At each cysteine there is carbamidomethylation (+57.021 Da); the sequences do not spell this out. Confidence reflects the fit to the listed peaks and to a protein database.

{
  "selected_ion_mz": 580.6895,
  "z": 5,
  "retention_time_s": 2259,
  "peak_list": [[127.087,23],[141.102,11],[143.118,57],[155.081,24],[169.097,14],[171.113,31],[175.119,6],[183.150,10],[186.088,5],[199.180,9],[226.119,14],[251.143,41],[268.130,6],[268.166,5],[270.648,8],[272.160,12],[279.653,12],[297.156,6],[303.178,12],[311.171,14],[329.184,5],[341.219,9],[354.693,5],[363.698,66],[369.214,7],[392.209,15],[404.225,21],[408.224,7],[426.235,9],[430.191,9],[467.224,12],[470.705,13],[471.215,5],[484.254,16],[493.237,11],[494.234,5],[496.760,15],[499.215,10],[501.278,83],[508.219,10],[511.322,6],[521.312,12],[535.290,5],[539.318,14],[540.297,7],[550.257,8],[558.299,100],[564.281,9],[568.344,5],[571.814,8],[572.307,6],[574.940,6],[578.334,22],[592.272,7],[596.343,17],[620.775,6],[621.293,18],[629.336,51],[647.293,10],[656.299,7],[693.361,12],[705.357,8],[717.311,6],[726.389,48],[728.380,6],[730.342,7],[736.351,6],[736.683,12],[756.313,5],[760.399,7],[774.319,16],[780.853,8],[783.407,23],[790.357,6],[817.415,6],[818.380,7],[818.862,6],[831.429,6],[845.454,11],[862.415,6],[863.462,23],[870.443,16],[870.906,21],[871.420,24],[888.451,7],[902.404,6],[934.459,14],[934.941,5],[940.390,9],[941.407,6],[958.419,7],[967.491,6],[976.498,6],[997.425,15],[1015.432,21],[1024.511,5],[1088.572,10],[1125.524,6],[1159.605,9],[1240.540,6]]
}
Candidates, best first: no peptide assigned

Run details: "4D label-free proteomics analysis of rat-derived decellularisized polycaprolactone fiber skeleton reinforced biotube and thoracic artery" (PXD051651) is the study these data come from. The analysed material came from Rattus norvegicus. The study profiles the proteins in two decellularized rat-derived scaffolds to judge their capacity to induce vascular regeneration as vascular grafts. It compares a decellularized polycaprolactone fiber skeleton reinforced biotube with decellularized thoracic artery using label-free proteomics. Proteins were proteolysed with trypsin. Tandem mass spectra were obtained on Orbitrap Fusion by means of HCD fragmentation.